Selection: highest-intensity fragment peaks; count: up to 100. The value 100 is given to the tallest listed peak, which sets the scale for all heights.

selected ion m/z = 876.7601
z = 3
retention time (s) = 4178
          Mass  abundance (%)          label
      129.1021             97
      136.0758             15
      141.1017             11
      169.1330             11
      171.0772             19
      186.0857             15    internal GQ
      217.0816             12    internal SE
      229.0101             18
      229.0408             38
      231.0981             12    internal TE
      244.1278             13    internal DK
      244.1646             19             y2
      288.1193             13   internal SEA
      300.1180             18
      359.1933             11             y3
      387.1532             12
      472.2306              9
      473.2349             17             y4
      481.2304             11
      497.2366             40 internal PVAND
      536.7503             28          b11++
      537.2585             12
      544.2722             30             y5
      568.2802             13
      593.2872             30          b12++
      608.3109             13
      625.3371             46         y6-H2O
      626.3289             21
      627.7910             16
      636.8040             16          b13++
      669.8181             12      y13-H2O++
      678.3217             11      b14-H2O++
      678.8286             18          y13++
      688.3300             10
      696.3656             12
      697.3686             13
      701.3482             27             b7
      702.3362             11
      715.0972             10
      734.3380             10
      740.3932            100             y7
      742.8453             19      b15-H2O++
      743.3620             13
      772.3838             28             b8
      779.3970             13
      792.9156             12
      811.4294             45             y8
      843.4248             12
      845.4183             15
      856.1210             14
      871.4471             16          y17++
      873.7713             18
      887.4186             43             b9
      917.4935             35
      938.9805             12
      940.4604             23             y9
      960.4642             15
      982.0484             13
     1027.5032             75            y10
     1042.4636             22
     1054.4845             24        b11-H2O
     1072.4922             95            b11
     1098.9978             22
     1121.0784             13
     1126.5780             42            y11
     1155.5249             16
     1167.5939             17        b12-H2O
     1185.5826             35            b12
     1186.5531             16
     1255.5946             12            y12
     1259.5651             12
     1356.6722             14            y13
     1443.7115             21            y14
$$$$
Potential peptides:
  [Carbamyl]-ATNGSKVADGQISTEVSEAPVANDKP	0.40
Precursor neutral mass: 2627.258 Da

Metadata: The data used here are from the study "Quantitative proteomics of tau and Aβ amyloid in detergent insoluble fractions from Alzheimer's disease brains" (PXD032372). Species sampled: Homo sapiens. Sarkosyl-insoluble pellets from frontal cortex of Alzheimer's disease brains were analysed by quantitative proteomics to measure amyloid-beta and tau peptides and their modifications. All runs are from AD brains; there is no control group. Recorded for this sample: material: frontal cortex; clinical group: Alzheimer's disease. The sample was digested using Lys-N. Recorded with HCD fragmentation (instrument: Orbitrap Eclipse).